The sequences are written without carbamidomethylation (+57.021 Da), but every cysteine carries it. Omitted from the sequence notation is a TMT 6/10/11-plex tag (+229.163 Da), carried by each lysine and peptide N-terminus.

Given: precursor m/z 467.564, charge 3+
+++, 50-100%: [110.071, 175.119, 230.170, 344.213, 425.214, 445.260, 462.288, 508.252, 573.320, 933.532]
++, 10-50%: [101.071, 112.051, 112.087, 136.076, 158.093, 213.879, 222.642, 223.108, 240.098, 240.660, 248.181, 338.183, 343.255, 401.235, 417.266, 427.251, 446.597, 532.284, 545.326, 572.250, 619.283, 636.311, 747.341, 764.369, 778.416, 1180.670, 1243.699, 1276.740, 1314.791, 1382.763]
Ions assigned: 175.119 [y_1 +R], 338.183 [y_2 +Y], 425.214 [y_3 +S], 572.250 [y_4 +M(+15.99)], 344.213 [b_1 +N], 445.260 [b_2 +T], 573.320 [b_3 +Q], 158.093 [y_1-NH3], 508.252 [y_4-CH4SO], 636.311 [y_5-CH4SO], 764.369 [y_6-CH4SO], 427.251 [b_2-H2O], 417.266 [a_2], 545.326 [a_3], 101.071 [imm(Q)], 112.087 [imm(R-NH3)], 136.076 [imm(Y)], 230.170 [tag ion]
Interpretation: NTQQQM(+15.99)SYR
Probability correct: 99%
Modified residues: oxidation on M6
Theoretical neutral mass: 1399.6717 Da
Explained intensity: 55%
Bonds covered: 7 of 8
Taxon: Homo sapiens
Measured neutral mass: 1399.670 Da
Order not fixed by the main ion series: none

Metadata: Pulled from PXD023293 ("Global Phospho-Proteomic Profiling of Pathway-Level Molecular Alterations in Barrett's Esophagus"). The sample analysed here came from Homo sapiens. The sample: material: esophageal biopsy; multiplexed: Barrett's esophagus, paired adjacent normal and non-Barrett's control biopsies. The protein sample was treated with trypsin for digestion. MS used: Q Exactive HF-X. Note that fragments of known charge are reported as if singly charged.